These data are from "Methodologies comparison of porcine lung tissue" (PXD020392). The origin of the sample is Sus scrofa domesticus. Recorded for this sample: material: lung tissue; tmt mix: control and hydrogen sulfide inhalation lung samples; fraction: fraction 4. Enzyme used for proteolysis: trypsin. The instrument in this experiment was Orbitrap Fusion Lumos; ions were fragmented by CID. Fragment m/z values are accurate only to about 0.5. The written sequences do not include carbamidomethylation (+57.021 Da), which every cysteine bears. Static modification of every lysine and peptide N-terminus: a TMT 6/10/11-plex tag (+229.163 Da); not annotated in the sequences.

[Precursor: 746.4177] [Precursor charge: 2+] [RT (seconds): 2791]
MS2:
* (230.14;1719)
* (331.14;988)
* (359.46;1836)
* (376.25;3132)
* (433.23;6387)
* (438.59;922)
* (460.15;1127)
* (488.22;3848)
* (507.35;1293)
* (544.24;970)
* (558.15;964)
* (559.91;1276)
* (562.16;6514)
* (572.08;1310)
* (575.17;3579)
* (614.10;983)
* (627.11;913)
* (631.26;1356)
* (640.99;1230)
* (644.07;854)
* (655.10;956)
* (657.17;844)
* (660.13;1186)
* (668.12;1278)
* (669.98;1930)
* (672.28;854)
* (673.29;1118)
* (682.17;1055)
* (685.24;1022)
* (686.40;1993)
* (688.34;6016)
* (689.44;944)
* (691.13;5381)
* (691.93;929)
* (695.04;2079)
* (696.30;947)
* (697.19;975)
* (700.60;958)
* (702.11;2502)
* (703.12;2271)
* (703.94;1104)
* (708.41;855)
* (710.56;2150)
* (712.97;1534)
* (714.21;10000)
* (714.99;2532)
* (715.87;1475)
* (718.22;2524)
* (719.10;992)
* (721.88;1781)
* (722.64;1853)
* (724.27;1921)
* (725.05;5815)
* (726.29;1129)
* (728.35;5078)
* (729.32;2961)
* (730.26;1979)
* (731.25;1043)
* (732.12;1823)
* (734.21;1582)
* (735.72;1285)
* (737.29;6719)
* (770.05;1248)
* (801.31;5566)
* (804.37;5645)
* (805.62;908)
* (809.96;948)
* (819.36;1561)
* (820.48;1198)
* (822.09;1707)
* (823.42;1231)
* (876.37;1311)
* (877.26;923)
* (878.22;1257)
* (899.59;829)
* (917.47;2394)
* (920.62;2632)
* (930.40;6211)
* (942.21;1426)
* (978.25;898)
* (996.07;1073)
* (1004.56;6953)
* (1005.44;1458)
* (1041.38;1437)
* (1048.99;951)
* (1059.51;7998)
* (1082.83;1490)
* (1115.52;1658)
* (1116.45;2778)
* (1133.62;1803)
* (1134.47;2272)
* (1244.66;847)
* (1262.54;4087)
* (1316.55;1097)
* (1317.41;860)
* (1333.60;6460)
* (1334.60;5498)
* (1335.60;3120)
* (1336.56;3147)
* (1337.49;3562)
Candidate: EESLLEEGK [0.99]
Chemical formula: C59[13C]8H112N12[15N]2O23
Mass error: -1.7 ppm
Explained intensity: 39%
Backbone bonds with an ion: 8 of 8
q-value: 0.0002
Marked peaks:
| m/z | ion |
|---|---|
| 331.14 | a1 |
| 376.25 | y1 |
| 433.23 | y2 |
| 460.15 | a2 |
| 488.22 | b2 |
| 544.24 | y3-H2O |
| 562.16 | y3 |
| 575.17 | b3 |
| 673.29 | y4-H2O |
| 688.34 | b4 |
| 689.44 | b4 M+1 |
| 691.13 | y4 |
| 691.93 | y4 M+1 |
| 737.29 | parent-H2O++ |
| 801.31 | b5 |
| 804.37 | y5 |
| 917.47 | y6 |
| 930.40 | b6 |
| 1004.56 | y7 |
| 1005.44 | y7 M+1 |
| 1041.38 | b7-H2O |
| 1059.51 | b7 |
| 1116.45 | b8 |
| 1133.62 | y8 |